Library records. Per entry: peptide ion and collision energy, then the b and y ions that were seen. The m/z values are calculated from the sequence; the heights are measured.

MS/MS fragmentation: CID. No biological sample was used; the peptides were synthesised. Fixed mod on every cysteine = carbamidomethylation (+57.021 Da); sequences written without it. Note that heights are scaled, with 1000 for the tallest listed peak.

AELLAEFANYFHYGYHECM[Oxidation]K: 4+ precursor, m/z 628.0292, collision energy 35
1406.674;1[b12] 1240.487;1[y9] 1122.547;1[b10] 1108.481;1[b18++] 1103.428;1[y8] 1098.469;1[y17++]
1028.465;2[b17++] 959.483;2[b9] 940.365;2[y7] 895.415;1[b15++] 883.344;1[y6] 868.353;31[y13++]
845.440;7[b8] 832.835;39[y12++] 813.883;44[b14++] 813.358;44[y19+++] 788.335;3[b19+++] 785.372;3[b13++]
775.813;10[y11++] 774.403;12[b7] 770.343;1000[y18+++] 739.323;1[b18+++] 720.280;5[y5] 703.841;4[b12++]
694.954;840[y16+++] 685.979;2[b17+++] 671.275;131[y15+++] 642.965;3[b16+++] 620.747;10[y9++] 583.221;6[y4]
579.238;62[y13+++] 555.559;16[y12+++] 552.218;7[y8++] 517.545;18[y11+++] 498.292;45[b5] 470.686;16[y7++]
463.190;3[y10+++] 454.179;4[y3] 442.175;4[y6++] 427.255;67[b4] 414.167;2[y9+++] 368.481;2[y8+++]
360.644;5[y5++] 314.171;131[b3] 314.127;131[y7+++] 295.119;3[y6+++] 294.148;3[y2] 201.087;94[b2]

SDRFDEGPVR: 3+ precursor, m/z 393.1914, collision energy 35
819.400;1[y7] 807.327;105[b7] 750.305;179[b6] 672.331;20[y6] 621.263;210[b5] 557.304;181[y5]
545.767;70[y9++] 506.236;84[b4] 502.228;22[b9++] 488.254;228[y8++] 452.693;27[b8++] 428.262;885[y4]
410.203;19[y7++] 404.167;213[b7++] 375.656;701[b6++] 371.240;1000[y3] 359.167;76[b3] 311.135;476[b5++]
279.156;52[y5++] 274.187;217[y2] 253.622;16[b4++] 214.634;385[y4++] 203.066;83[b2] 186.124;360[y3++]
180.087;6[b3++] 175.119;216[y1]

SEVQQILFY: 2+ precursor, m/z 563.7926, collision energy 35
945.504;907[b8] 910.503;8[y7] 811.435;61[y6] 798.436;785[b7] 685.352;1000[b6] 683.376;189[y5]
572.267;124[b5] 555.318;592[y4] 444.209;106[b4] 442.234;691[y3] 329.150;576[y2] 316.150;61[b3]
217.082;39[b2] 182.081;321[y1]

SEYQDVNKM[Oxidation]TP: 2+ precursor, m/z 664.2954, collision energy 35
1212.520;315[b10] 1111.509;101[y9] 1111.472;101[b9] 964.437;23[b8] 948.445;8[y8] 836.342;26[b7]
820.387;26[y7] 722.299;59[b6] 705.360;28[y6] 623.231;91[b5] 620.779;5[y10++] 606.764;1000[b10++]
606.292;48[y5] 556.258;93[y9++] 556.240;93[b9++] 508.204;20[b4] 492.249;27[y4] 482.722;3[b8++]
380.145;9[b3] 364.154;8[y3] 353.184;1[y6++] 217.118;32[y2] 217.082;32[b2]

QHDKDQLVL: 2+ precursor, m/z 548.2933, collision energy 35
967.521;3[y8] 964.485;3[b8] 865.416;58[b7] 830.462;108[y7] 752.332;17[b6] 715.435;27[y6]
624.274;17[b5] 587.340;9[y5] 509.247;10[b4] 484.264;776[y8++] 482.746;1000[b8++] 472.313;45[y4]
433.212;83[b7++] 415.735;32[y7++] 381.152;17[b3] 376.670;6[b6++] 358.221;1[y6++] 344.254;19[y3]
266.125;18[b2] 255.127;2[b4++] 231.170;120[y2]

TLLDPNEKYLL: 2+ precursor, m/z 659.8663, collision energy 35
1187.631;131[b10] 1104.594;123[y9] 1074.547;405[b9] 991.509;187[y8] 911.483;61[b8] 876.483;260[y7]
783.388;103[b7] 779.430;7[y6] 665.387;5[y5] 654.346;1[b6] 609.342;6[y10++] 594.319;1000[b10++]
552.800;160[y9++] 540.303;13[b5] 537.777;460[b9++] 536.344;41[y4] 496.258;11[y8++] 456.245;24[b8++]
443.250;173[b4] 438.745;61[y7++] 408.249;12[y3] 390.219;2[y6++] 333.197;5[y5++] 328.223;66[b3]
245.186;74[y2] 215.139;93[b2]

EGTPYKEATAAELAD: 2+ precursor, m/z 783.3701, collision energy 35
1379.669;1[y13] 1361.658;16[b13] 1278.621;25[y12] 1248.574;175[b12] 1181.568;2[y11] 1119.532;201[b11]
1048.495;157[b10] 1018.505;10[y10] 977.457;73[b9] 890.410;11[y9] 876.410;66[b8] 805.373;17[b7]
761.368;91[y8] 716.851;1000[b14++] 690.338;95[y13++] 690.330;95[y7] 681.333;685[b13++] 676.330;38[b6]
639.814;117[y12++] 624.791;957[b12++] 591.288;6[y11++] 589.283;48[y6] 560.269;87[b11++] 548.235;27[b5]
524.751;25[b10++] 518.246;85[y5] 489.232;3[b9++] 447.209;84[y4] 403.190;14[b7++] 385.172;41[b4]
318.166;39[y3] 288.119;13[b3]

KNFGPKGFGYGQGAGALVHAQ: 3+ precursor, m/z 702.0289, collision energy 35
1749.907;1[b18] 1409.696;7[b14] 1338.659;2[b13] 1281.637;16[b12] 1228.607;26[y13] 1171.585;29[y12]
1153.579;95[b11] 1096.557;82[b10] 1008.522;137[y11] 988.492;1000[y20++] 979.505;368[b20++] 951.501;55[y10]
943.987;380[b19++] 933.494;64[b9] 931.471;320[y19++] 876.473;202[b8] 875.457;546[b18++] 857.937;243[y18++]
829.426;89[y17++] 825.923;169[b17++] 823.442;604[y9] 769.381;163[b16++] 766.421;179[y8] 733.862;52[b15++]
729.404;25[b7] 716.852;42[y15++] 695.383;327[y7] 688.341;215[y14++] 672.383;141[b6] 669.833;185[b13++]
641.322;513[b12++] 638.362;183[y6] 614.807;52[y13++] 586.296;108[y12++] 577.293;84[b11++] 567.325;178[y5]
548.782;52[b10++] 544.288;38[b5] 504.765;29[y11++] 476.254;21[y10++] 467.251;84[b9++] 454.241;131[y4]
447.235;58[b4] 438.740;25[b8++] 412.225;19[y9++] 390.214;39[b3] 365.206;11[b7++] 355.172;204[y3]
348.195;7[y7++] 284.166;17[y5++] 243.145;45[b2] 218.114;20[y2]

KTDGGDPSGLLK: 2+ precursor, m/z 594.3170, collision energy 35
1059.532;354[y11] 1041.521;179[b11] 958.484;206[y10] 928.437;129[b10] 843.457;195[y9] 815.353;36[b9]
786.436;28[y8] 758.332;11[b8] 729.414;18[y7] 671.299;1[b7] 614.387;1000[y6] 574.247;641[b6]
530.269;11[y11++] 521.264;21[b11++] 517.334;9[y5] 479.746;2[y10++] 464.722;12[b10++] 459.220;11[b5]
430.302;22[y4] 422.232;2[y9++] 408.180;2[b9++] 402.198;4[b4] 373.281;12[y3] 365.211;1[y7++]
345.177;89[b3] 336.153;1[b7++] 307.697;1[y6++] 260.197;40[y2] 230.150;24[b2]

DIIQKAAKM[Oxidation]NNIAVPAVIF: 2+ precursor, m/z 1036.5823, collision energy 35
1844.046;1[y17] 1793.994;1[b17] 1730.962;1[y16] 1694.926;3[b16] 1623.889;2[b15] 1602.904;5[y15]
1526.836;1000[b14] 1474.809;21[y14] 1427.767;121[b13] 1403.771;19[y13] 1356.730;138[b12] 1332.734;32[y12]
1243.646;33[b11] 1204.639;12[y11] 1129.603;24[b10] 1057.604;24[y10] 1015.560;29[b9] 979.069;24[y18++]
943.561;7[y9] 922.527;83[y17++] 868.525;60[b8] 865.985;81[y16++] 847.967;118[b16++] 829.518;10[y8]
812.448;75[b15++] 763.922;79[b14++] 740.430;79[b7] 716.434;24[y7] 714.387;18[b13++] 702.389;4[y13++]
678.869;18[b12++] 669.393;55[b6] 666.871;7[y12++] 645.397;73[y6] 622.327;5[b11++] 598.356;16[b5]
565.305;6[b10++] 546.329;560[y5] 508.284;4[b9++] 470.261;20[b4] 449.276;2[y4] 378.239;6[y3]
342.202;19[b3]

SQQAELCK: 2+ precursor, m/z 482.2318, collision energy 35
876.424;1[y7] 817.351;103[b7] 748.366;1000[y6] 657.320;55[b6] 620.307;387[y5] 549.270;174[y4]
544.236;75[b5] 438.716;61[y7++] 420.228;146[y3] 415.194;102[b4] 374.687;62[y6++] 344.156;110[b3]
310.657;7[y5++] 307.143;105[y2] 275.139;10[y4++] 216.098;377[b2] 147.113;38[y1]

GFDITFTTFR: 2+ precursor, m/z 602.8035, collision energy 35
1030.488;21[b9] 1000.510;214[y8] 885.483;171[y7] 883.420;70[b8] 782.372;102[b7] 772.399;1000[y6]
681.324;165[b6] 671.351;618[y5] 574.293;9[y9++] 534.256;328[b5] 524.283;345[y4] 500.759;32[y8++]
443.245;5[y7++] 433.208;235[b4] 423.235;182[y3] 386.703;2[y6++] 336.179;1[y5++] 322.187;123[y2]
320.124;282[b3] 205.097;56[b2] 175.119;6[y1]